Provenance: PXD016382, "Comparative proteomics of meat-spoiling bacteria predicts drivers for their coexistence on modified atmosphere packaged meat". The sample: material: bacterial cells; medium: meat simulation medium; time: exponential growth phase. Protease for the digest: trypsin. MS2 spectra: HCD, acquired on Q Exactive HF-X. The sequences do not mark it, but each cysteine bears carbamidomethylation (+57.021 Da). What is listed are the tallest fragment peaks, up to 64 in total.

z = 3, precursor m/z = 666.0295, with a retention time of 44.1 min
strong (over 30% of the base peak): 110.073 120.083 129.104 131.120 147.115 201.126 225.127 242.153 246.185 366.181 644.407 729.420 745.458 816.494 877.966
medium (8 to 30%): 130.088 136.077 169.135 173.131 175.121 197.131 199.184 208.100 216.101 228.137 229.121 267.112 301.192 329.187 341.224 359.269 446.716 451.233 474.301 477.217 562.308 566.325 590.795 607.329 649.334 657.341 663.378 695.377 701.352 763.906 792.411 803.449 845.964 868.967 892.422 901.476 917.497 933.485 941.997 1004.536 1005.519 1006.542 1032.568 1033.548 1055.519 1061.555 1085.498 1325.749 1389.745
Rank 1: IQVEHPVTEM(ox)ATGIDIVK, probability 0.99
PTMs: oxidation on M10
Chemical formula: C87H146N22O29S
Theoretical neutral mass: 1995.0347 Da
Precursor error: +16.0 ppm
Matched intensity: 64%
Bonds covered: 14 of 17
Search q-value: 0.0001
Precursor neutral mass: 1995.067 Da
Residues whose order the peaks leave open: P6-V7, T8-E9, G13-I14
Annotation: y1 = 147.115; y2 = 246.185; y3 = 359.269; y4 = 474.301; y6 = 644.407; y7 = 745.458; y8 = 816.494; y13 = 1389.745; y13++ = 695.377; y14++ = 763.906; y16++ = 877.966; y17++ = 941.997; b2 = 242.153; b3 = 341.224; b5 = 607.329; b7 = 803.449; b9 = 1033.548; b10++ = 590.795; y1-H2O = 129.104; y1-NH3 = 130.088; y13-CH4SO = 1325.749; y13-CH4SO++ = 663.378; y16-CH4SO++ = 845.964; y16-H2O++ = 868.967; y17-NH3++ = 933.485; b2-NH3 = 225.127; int PV-CO = 169.135; int VT-CO = 173.131; int PV = 197.131; int VT = 201.126; int QV = 228.137; int VE = 229.121; int EH = 267.112; int VEH = 366.181; imm H = 110.073